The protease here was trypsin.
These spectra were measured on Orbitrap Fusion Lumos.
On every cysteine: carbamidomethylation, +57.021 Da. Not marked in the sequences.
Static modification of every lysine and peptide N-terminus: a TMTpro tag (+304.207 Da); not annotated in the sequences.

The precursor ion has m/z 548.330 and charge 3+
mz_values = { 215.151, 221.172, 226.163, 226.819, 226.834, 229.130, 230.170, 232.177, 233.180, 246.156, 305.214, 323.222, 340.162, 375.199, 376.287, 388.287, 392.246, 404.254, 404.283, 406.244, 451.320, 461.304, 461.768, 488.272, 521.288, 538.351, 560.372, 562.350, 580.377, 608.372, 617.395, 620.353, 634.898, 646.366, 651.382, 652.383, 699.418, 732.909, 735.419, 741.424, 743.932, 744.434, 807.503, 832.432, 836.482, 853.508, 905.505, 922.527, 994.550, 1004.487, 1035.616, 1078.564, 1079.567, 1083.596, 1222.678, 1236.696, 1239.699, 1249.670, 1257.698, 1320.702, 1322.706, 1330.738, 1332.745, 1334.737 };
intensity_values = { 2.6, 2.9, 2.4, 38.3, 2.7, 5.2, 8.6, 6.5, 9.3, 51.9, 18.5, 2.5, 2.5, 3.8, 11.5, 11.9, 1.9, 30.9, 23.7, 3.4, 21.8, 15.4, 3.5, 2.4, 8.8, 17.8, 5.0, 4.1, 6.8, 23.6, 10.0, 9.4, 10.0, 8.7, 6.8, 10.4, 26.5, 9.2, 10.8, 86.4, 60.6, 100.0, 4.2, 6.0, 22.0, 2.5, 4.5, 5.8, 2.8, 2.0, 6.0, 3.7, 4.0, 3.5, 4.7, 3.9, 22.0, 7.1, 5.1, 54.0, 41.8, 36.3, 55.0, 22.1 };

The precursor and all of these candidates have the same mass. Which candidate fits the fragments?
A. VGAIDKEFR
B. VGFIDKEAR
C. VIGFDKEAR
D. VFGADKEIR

B
b and y ions that find a matching peak: 4 for A, 15 for B, 12 for C and 5 for D.

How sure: 99%
Assigned peaks: 246.156 y2, 375.199 y3, 807.503 y4, 404.254 y4++, 922.527 y5, 461.768 y5++, 1035.616 y6, 1239.699 y8, 620.353 y8++, 404.283 b1, 461.304 b2, 608.372 b3, 836.482 b5, 634.898 b6++, 699.418 b7++, 229.130 y2-NH3, 905.505 y5-NH3, 1222.678 y8-NH3, 376.287 a1, 580.377 a3, 305.214 intact tag